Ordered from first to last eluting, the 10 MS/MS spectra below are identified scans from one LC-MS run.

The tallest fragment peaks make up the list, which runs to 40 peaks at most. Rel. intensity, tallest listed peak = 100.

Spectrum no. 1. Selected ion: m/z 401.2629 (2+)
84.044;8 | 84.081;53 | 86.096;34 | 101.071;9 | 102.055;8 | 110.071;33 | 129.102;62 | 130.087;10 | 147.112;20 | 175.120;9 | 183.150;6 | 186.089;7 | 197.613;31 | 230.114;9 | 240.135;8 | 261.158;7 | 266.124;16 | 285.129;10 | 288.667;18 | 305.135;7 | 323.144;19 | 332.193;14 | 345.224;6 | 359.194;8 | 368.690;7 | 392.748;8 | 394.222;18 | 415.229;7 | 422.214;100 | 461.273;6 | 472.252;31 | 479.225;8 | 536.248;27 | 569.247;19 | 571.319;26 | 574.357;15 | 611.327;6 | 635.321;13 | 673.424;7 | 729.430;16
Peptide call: KVISLNK (0.90)
Matched peaks:
  129.102 y1-18
  84.081 Imm-K-17
  86.096 Imm-L/I
  147.112 y1
  574.357 y5
  130.087 y1-17
  392.748 parent-17^2+
  261.158 y2
  673.424 y6
  461.273 y4

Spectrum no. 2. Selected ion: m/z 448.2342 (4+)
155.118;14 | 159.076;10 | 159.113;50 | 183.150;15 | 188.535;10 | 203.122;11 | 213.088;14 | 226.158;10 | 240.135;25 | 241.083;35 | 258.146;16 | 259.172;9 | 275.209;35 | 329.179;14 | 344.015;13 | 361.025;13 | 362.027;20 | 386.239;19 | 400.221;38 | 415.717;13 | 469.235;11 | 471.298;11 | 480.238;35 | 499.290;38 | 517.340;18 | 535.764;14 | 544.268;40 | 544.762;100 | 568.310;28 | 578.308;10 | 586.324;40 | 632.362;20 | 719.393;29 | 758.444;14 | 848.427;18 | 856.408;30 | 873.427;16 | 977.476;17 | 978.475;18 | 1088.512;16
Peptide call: KEAAVSVQEESDLEKK (0.99)
Matched peaks:
  544.762 y9-17^2+
  544.268 y9-18^2+
  586.324 b6
  400.221 b4
  499.290 b5
  480.238 y8-18^2+
  275.209 y2
  719.393 y6
  568.310 b6-18
  240.135 b2-18
  632.362 y5
  386.239 y3-18
  978.475 y8 iso1
  517.340 y4
  848.427 y7
  977.476 y8
  1088.512 y9-17
  258.146 b2
  329.179 b3
  415.717 y7-18^2+
  471.298 a5
  259.172 y4^2+

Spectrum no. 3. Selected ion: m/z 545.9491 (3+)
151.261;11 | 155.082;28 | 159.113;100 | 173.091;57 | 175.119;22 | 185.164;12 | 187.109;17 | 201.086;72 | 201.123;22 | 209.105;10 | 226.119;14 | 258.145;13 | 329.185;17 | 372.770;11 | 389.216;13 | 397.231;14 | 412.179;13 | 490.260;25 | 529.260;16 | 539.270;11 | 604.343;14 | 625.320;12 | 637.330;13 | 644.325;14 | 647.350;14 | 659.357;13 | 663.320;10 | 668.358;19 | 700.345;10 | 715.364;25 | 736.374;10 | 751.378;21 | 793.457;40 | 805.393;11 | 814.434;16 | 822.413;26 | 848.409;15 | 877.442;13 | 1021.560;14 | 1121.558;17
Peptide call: SVAEKEAVANFTNQK (0.99)
Matched peaks:
  159.113 a2
  201.086 AE internal
  173.091 AE-28 internal
  822.413 y7
  490.260 y4
  715.364 b7
  751.378 y6
  1121.558 y10
  329.185 AEK internal
  187.109 b2
  814.434 b8
  644.325 b6
  258.145 b3
  637.330 y5
  389.216 y3
  805.393 y7-17
  736.374 b14-18^2+

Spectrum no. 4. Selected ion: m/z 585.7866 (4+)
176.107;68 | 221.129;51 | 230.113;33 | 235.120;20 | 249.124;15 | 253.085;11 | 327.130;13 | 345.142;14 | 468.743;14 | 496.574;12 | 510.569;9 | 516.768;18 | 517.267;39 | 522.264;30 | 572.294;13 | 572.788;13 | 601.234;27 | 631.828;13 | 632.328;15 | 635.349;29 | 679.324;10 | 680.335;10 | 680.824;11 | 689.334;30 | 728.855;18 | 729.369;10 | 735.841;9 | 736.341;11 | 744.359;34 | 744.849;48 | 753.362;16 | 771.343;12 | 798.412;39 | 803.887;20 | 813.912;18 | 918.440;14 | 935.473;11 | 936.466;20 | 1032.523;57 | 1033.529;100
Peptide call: HYGGGEIGLVETHRSDALDGEK (0.90)
Matched peaks:
  601.234 b6
  813.912 y15^2+
  728.855 y13^2+
  632.328 y6
  771.343 b8
  679.324 y12^2+
Further peaks fit a co-eluting peptide: FTQDTQPHYIYSPR (3+, m/z 584.95): b2 249.124, y5 635.349, y6 798.412, y7 935.473, y8 1032.523

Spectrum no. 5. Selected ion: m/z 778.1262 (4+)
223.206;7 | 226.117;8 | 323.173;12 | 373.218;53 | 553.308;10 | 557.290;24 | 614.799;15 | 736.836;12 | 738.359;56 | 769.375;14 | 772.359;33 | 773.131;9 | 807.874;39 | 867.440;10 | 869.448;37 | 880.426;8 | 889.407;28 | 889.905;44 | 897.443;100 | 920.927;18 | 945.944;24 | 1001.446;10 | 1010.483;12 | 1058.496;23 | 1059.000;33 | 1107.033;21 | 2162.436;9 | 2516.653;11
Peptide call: IRGPEESQPPQLYAAEDDETPAARDPTR (0.90)
Matched peaks:
  897.443 b8
  738.359 y20^3+
  373.218 y3
  889.905 y16^2+ iso1
  807.874 y15^2+
  869.448 a8
  1059.000 y19^2+ iso1
  772.359 y14^2+
  889.407 y16^2+
  557.290 y10^2+
  945.944 y17^2+
  1058.496 y19^2+
  1107.033 y20^2+
  614.799 y11^2+
  769.375 b7
  736.836 y13^2+
  323.173 QPP internal
  1001.446 y18-17^2+
  553.308 b5
  880.426 b8-17
  226.117 QP internal

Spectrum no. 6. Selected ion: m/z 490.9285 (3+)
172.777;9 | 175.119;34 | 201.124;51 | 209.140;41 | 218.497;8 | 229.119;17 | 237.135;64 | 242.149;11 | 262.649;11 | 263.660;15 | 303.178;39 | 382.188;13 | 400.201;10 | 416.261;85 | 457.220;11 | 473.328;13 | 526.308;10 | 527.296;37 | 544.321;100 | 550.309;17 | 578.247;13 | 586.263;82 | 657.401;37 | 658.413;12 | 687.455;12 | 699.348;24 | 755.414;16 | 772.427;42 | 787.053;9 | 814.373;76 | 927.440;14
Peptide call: HVYGELDLQIQR (0.99)
Matched peaks:
  544.321 y4
  416.261 y3
  586.263 b5
  814.373 b7
  237.135 b2
  201.124 LD-28 internal
  772.427 y6
  209.140 a2
  303.178 y2
  527.296 y4-17
  657.401 y5
  175.119 y1
  699.348 b6
  229.119 LD internal
  382.188 b3-18
  242.149 LQ internal
  457.220 b4
  526.308 y4-18
  400.201 b3

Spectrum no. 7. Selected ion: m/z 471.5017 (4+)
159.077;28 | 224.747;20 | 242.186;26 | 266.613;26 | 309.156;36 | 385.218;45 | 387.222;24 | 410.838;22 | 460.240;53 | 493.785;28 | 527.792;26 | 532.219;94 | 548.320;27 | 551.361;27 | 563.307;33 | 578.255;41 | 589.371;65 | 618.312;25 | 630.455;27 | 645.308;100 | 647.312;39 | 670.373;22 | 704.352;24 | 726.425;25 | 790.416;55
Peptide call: MERDILADVNHPFVVK (0.90)
Matched peaks:
  645.308 b5
  532.219 b4
  589.371 y5
  385.218 RDI internal
  563.307 y10^2+
  527.792 y9^2+
  266.613 b4^2+
  726.425 y6

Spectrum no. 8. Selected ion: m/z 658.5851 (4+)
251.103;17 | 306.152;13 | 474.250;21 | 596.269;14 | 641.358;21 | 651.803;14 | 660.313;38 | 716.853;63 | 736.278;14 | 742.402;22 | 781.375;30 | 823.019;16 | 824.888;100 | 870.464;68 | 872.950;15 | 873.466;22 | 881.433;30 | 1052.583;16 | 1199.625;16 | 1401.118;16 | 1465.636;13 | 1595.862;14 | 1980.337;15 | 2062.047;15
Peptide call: IRELETQISELQEDLESERASR (0.90)
Matched peaks:
  824.888 y14^2+
  870.464 b7
  716.853 y12^2+
  660.313 y11^2+
  881.433 y15^2+
  781.375 y13^2+
  742.402 b6
  641.358 b5
  474.250 y8^2+
  1052.583 b9-18
  1199.625 b10
  651.803 y11-17^2+

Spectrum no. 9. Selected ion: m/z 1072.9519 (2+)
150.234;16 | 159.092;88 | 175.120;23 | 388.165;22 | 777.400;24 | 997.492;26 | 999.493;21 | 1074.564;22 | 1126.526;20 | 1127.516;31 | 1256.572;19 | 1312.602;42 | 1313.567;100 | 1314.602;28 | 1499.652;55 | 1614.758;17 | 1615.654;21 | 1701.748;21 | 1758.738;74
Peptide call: NSWGSDWGEEGYYYLYR (0.90)
Matched peaks:
  159.092 Imm-W
  1312.602 y10
  997.492 y7
  777.400 y5
  175.120 y1
  388.165 b3
  1126.526 y8

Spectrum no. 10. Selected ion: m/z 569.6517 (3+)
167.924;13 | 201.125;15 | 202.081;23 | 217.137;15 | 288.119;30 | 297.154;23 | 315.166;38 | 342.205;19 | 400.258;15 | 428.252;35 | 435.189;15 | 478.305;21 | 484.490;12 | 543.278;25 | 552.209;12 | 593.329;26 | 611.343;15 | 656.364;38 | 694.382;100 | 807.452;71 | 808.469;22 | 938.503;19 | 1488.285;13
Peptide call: ISNLIDIMITDAFLK (0.99)
Matched peaks:
  694.382 y6
  807.452 y7
  315.166 b3
  656.364 b6
  428.252 b4
  288.119 TDA internal
  593.329 y5
  297.154 b3-18
  202.081 SN internal
  478.305 y4
  342.205 LID internal
  938.503 y8
  435.189 TDAF internal
  400.258 a4
  201.125 b2

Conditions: Material from Mus musculus was analysed. The digest was prepared with trypsin. The mass spectrometer used was Orbitrap Exploris 480, with HCD as the fragmentation method.